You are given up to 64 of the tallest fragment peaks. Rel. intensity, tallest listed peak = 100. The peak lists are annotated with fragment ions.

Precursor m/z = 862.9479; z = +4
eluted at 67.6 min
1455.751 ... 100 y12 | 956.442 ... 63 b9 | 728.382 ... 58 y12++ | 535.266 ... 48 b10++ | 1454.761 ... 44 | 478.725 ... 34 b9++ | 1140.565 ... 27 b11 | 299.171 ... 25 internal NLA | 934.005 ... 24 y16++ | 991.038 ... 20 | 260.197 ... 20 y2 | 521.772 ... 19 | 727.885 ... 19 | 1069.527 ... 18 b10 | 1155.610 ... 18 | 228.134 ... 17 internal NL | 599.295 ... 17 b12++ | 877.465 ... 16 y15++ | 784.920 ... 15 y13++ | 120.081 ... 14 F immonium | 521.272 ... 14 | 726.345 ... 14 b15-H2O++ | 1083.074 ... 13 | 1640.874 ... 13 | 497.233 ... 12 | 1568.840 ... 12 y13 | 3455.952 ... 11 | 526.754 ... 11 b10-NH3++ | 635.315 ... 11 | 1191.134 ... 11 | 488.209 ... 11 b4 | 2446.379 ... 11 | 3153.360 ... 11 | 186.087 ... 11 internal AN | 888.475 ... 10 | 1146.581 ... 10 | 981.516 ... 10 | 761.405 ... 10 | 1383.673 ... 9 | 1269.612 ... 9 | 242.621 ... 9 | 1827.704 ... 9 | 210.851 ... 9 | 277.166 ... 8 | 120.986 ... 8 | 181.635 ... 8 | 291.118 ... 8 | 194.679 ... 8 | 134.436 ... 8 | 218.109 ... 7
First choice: TN(deam)DRPSIGNLAGANSLLNALPEEVIQHTFN(deam)LK
Conf.: 0.65
Next best: TN(deam)DRPSIGNLAGANSLLNALPEEVIQ(deam)HTFNLK (0.15); other (0.20)
The doubt is over which residue is modified.

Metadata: The sample: organism: Glycine max; material: soybean protein isolate; extract: alkaline extraction, acid precipitation, soluble at pH 7.2, ultrafiltration 3 kDa. Proteolysis was carried out with trypsin. Instrument: Orbitrap Exploris 480 (fragmentation by HCD).